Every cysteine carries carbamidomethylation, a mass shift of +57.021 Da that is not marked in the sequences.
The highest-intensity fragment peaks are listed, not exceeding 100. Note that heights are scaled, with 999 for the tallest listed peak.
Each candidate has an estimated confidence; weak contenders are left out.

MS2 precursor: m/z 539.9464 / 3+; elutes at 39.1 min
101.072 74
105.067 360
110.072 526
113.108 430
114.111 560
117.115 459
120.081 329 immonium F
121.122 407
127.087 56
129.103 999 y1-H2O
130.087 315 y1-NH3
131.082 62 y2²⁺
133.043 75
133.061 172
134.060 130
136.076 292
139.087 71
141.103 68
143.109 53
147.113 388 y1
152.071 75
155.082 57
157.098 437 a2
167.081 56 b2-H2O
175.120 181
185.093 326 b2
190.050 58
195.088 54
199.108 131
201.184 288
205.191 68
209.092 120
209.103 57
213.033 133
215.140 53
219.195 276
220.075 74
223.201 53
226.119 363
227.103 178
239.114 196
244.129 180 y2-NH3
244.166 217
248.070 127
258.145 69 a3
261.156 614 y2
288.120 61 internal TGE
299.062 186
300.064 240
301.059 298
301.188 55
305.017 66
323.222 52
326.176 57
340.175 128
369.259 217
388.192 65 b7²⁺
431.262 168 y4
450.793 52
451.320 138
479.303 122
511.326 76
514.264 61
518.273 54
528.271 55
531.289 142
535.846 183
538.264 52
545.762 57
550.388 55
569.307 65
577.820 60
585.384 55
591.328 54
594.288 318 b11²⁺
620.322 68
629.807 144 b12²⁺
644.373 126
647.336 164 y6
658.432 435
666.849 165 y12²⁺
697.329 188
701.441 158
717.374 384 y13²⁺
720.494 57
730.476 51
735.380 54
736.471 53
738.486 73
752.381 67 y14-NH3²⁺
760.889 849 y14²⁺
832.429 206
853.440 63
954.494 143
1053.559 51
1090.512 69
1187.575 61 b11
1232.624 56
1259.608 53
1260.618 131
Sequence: PSTGERFPVTDAVNK - very high, 99%
PTMs: none
Mass error: +0.9 ppm
Matched intensity: 36%
Backbone bonds with an ion: 9 of 14
Species: Homo sapiens
Measured neutral mass: 1616.817 Da
Residues whose order the peaks leave open: G4-F7, P8-V9, T10-D11

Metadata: Taxon: Homo sapiens. Experimental condition: material: kidney tissue; method: LC-MS/MS, Q Exactive HF. Method used for fragmentation: HCD.